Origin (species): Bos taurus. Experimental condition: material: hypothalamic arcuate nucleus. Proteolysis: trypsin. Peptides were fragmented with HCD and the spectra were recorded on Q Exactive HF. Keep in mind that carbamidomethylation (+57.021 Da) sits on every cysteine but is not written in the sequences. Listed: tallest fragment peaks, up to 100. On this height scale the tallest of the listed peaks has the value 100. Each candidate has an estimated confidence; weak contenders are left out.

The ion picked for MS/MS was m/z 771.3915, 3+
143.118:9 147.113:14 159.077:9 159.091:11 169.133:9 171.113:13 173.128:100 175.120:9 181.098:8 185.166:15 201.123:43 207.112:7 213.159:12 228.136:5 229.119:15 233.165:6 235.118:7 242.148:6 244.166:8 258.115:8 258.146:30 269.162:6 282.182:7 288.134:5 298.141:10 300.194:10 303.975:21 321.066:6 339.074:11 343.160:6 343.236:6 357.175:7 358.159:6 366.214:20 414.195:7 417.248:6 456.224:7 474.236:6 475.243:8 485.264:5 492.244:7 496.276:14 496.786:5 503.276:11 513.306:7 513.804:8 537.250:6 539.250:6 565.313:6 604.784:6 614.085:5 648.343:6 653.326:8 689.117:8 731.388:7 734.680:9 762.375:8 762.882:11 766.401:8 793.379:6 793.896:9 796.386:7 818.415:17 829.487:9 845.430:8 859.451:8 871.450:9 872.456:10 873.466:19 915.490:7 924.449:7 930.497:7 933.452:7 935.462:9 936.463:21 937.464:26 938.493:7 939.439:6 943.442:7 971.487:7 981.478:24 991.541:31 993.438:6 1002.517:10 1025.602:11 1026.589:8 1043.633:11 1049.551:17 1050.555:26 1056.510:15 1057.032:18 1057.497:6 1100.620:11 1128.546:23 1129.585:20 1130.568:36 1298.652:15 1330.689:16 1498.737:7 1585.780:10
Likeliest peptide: TVGLGDAISAEGLFYSEVHPHL 0.99
Formula: C105H158N26O33
Theoretical neutral mass: 2311.1485 Da
Intensity explained: 31%
Backbone bonds with an ion: 13 of 21
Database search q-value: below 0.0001
Protein: ADP-dependent glucokinase (ADPGK, A2VE47)
Species: Bos taurus
Neutral mass: 2311.153 Da
Order not fixed by the main ion series: T1-V2, G5-I8, A10-E11, G12-L13, E17-V18, H21-L22
Fragment ions: 173.128: a2, 201.123: b2, 228.136: int GLG, 258.146: b3, 269.162: y2, 343.160: int GLGD, 357.175: int LGDA, 366.214: y3, 485.264: y4-H2O, 503.276: y4, 731.388: y6, 793.379: y14++, 818.415: y7, 971.487: y18++, 981.478: y8, 1056.510: y20++, 1128.546: y9, 1298.652: y11, 1498.737: y13, 1585.780: y14